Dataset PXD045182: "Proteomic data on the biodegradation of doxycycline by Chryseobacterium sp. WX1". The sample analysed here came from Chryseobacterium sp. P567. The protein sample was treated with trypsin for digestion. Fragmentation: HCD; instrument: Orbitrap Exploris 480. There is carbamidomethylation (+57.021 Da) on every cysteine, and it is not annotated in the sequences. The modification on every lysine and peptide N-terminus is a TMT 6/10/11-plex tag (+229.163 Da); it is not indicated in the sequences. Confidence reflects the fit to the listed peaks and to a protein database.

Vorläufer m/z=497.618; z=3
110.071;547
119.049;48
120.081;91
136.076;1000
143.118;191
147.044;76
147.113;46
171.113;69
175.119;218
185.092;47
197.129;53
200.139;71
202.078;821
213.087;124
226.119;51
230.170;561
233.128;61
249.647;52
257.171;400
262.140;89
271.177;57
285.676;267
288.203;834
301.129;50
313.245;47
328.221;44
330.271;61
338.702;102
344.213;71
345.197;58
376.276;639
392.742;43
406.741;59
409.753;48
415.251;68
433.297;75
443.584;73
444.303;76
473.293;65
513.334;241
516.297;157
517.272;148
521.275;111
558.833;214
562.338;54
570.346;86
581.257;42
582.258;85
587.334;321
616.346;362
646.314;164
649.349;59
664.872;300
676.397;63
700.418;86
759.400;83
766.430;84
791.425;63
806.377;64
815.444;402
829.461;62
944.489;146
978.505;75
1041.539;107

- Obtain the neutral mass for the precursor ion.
  The expression (m/z − 1.00728) × 3 evaluates to 1489.832 Da.

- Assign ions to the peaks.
  376.276 = y1 | 513.334 = y2 | 257.171 = y2++ | 676.397 = y3 | 338.702 = y3++ | 791.425 = y4 | 344.213 = b1 | 415.251 = b2 | 516.297 = b3 | 587.334 = b4 | 700.418 = b5 | 815.444 = b6 | 978.505 = b7 | 110.071 = immonium H | 136.076 = immonium Y | 230.170 = cleaved tag

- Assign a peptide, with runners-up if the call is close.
  NATALDYHK (almost certain, 99%)

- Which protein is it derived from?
  Tetratricopeptide repeat protein (EU348_12335, A0A411DNQ3, Chryseobacterium indologenes), residues 159 to 167.

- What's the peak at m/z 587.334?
  Ion: b4. m/z: 587.334. Corresponds to the first 4 residues (NATA), charge 1+.